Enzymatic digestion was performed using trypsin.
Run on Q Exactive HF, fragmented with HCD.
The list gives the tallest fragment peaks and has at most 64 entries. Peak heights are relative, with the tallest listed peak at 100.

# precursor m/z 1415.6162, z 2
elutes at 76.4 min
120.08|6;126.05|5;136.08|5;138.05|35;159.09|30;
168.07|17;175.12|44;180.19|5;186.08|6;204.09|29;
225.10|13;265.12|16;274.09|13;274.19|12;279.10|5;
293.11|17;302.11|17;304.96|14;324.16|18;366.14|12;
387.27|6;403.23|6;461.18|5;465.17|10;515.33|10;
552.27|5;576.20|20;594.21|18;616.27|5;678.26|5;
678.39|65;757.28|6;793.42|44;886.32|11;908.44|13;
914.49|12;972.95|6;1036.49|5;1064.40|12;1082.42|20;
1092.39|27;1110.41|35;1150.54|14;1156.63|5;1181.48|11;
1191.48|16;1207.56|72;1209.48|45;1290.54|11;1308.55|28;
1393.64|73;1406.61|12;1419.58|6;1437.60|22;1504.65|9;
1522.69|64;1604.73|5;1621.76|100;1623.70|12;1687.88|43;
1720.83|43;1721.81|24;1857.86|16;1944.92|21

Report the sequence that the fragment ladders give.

The precursor m/z of 1415.6162 at charge 2+ translates to a neutral mass of 2829.218 Da.

In the y series, reading runs from the C-terminus and begins at water plus a proton (19.018):
y1 175.12: +156.10 = R
y2 274.19: +99.07 = V
y3 387.27: +113.08 = L/I
y4 515.33: +128.06 = Q
y5 678.39: +163.06 = Y
y6 793.42: +115.03 = D
y7 908.44: +115.02 = D
y8 1036.49: +128.05 = Q
y9 1150.54: +114.05 = N
y10 1207.56: +57.02 = G
y11 1393.64: +186.08 = W
y12 1522.69: +129.05 = E
y13 1621.76: +99.07 = V
y14 1720.83: +99.07 = V
y16 1944.92: +224.09 = a gap that could be H + S
MH+ exceeds the last y ion by 885.31, corresponding to unidentified residues

Starting from a proton (1.007), the b series reads from the N-terminus:
b2 293.11: +292.10 = a gap that could be E + Y
b4 594.21: +301.10 = a gap that could be D + W
b5 757.28: +163.07 = Y
b6 886.32: +129.04 = E
b8 1110.41: +224.09 = a gap that could be H + S
b9 1209.48: +99.07 = V
b10 1308.55: +99.07 = V
b11 1437.60: +129.05 = E

Reading, N- to C-terminus: <gap 292.10><gap 301.10>YE<gap 224.09>VVEWGNQDDYQLVR (unresolved stretches are given as masses). L is written for L/I.

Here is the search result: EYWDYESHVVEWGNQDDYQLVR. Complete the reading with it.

Gap 292.10 -> EY (292.106)
Gap 301.10 -> WD (301.106)
Gap 224.09 -> SH (224.091)
Calculated mass 2829.231 Da; observed 2829.218 Da.

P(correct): 99%
Explained peaks: 175.12 is y1, 274.19 is y2, 387.27 is y3, 515.33 is y4, 678.39 is y5, 793.42 is y6, 908.44 is y7, 1036.49 is y8, 1150.54 is y9, 1207.56 is y10, 1393.64 is y11, 1522.69 is y12, 1621.76 is y13, 1720.83 is y14, 1857.86 is y15, 1944.92 is y16, 972.95 is y16²⁺, 293.11 is b2, 594.21 is b4, 757.28 is b5, 886.32 is b6, 1110.41 is b8, 1209.48 is b9, 1308.55 is b10, 1437.60 is b11, 1604.73 is y13-NH3, 461.18 is b3-H2O, 576.20 is b4-H2O, 1092.39 is b8-H2O, 1191.48 is b9-H2O, 1290.54 is b10-H2O, 1419.58 is b11-H2O, 265.12 is a2, 1082.42 is a8, 1181.48 is a9, 1406.61 is precursor-H2O²⁺, 225.10 is int(SH), 279.10 is int(DY), 302.11 is int(WD), 324.16 is int(SHV), 465.17 is int(YWD), 136.08 is immonium Y, 159.09 is immonium W